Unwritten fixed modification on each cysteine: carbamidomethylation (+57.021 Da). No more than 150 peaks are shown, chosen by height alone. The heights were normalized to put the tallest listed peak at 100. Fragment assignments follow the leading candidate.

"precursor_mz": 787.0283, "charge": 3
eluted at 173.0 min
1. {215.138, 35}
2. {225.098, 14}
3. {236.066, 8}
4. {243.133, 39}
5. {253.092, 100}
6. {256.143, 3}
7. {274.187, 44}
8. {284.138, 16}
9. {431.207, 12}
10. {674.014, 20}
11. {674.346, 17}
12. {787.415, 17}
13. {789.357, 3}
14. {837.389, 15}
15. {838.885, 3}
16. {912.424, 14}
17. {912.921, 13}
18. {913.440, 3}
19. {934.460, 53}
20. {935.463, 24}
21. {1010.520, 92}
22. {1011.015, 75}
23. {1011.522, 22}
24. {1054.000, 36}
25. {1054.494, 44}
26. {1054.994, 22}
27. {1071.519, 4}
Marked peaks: a_2 = 225.098, b_2 = 253.092, internal PW-CO = 256.143, internal PW = 284.138, internal PWF = 431.207, y_13++ = 789.357, y_14++ = 838.885, y_15++ = 912.424, y_15++ M+1 = 912.921, y_8 = 934.460, y_8 M+1 = 935.463, y_17++ = 1054.000, y_17++ M+1 = 1054.494, y_17++ M+2 = 1054.994, y_9 = 1071.519
Best candidate: DHPWFVACQFHPEFTSTPR (90%)
Intensity explained: 48% | Bond coverage: 6 of 18 | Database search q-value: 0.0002 | Source protein: CTP synthase (pyrG, Q88MG1) | Protein positions: 504-522

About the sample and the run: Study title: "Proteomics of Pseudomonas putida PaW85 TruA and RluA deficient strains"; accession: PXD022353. Organism(s): Pseudomonas putida KT2440. Experimental condition: strain: PaW85 (KT2440 isogenic); material: whole cells; genotype: wild type; medium: M9 glucose + casamino acids; time: mid-log phase. Digestion of the proteins employed trypsin. The peptides were measured on LTQ Orbitrap XL.